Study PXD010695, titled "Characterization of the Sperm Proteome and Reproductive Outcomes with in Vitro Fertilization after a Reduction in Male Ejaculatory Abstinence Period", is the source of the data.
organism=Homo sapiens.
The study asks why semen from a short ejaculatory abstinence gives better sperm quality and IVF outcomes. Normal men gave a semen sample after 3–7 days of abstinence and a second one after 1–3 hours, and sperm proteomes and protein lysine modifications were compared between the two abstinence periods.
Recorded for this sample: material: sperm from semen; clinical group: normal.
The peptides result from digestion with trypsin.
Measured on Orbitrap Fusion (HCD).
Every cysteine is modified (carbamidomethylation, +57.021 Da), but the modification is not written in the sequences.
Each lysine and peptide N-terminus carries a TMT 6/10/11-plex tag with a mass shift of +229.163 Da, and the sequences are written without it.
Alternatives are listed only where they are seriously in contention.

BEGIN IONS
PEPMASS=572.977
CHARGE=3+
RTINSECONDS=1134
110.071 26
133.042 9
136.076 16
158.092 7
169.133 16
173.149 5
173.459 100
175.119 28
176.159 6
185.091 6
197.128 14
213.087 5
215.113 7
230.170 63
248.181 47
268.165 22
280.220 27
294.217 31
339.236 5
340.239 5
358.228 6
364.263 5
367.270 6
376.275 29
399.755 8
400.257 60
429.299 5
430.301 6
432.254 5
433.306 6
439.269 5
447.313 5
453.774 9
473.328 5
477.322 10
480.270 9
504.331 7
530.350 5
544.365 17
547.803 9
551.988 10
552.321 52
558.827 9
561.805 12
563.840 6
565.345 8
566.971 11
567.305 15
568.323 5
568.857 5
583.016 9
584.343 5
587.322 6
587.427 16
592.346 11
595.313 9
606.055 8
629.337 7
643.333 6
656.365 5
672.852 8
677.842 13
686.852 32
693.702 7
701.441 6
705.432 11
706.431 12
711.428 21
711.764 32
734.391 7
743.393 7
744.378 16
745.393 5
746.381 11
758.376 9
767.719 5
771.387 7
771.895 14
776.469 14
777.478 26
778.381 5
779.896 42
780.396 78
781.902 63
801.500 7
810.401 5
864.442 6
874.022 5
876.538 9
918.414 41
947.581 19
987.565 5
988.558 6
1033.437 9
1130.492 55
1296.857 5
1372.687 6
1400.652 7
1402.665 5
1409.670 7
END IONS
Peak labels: 175.119 [y1]; 432.254 [y4]; 595.313 [y5]; 758.376 [y6]; 918.414 [y7]; 1033.437 [y8]; 1130.492 [y9]; 587.427 [b1]; 294.217 [b1++]; 400.257 [b3++]; 480.270 [b4++]; 561.805 [b5++]; 643.333 [b6++]; 1372.687 [b7]; 686.852 [b7++]; 743.393 [b8++]; 771.895 [b9++]; 158.092 [y1-NH3]; 215.113 [y2-NH3]; 677.842 [b7-H2O++]; 734.391 [b8-H2O++]; 566.971 [precursor-H2O+++]; 567.305 [precursor-NH3+++]; 133.042 [immonium C(cam)]; 136.076 [immonium Y]; 230.170 [whole tag]
Assignment: KPDCYYSIGR
Match confidence: almost certain
Chemical formula: C71[13C]8H123N17[15N]2O21S
Theoretical neutral mass: 1715.9071 Da
Matched intensity: 33%
Bonds covered: 9 of 9
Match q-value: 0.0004
Protein match: Carboxypeptidase M (CPM, P14384)
Residues: 135-144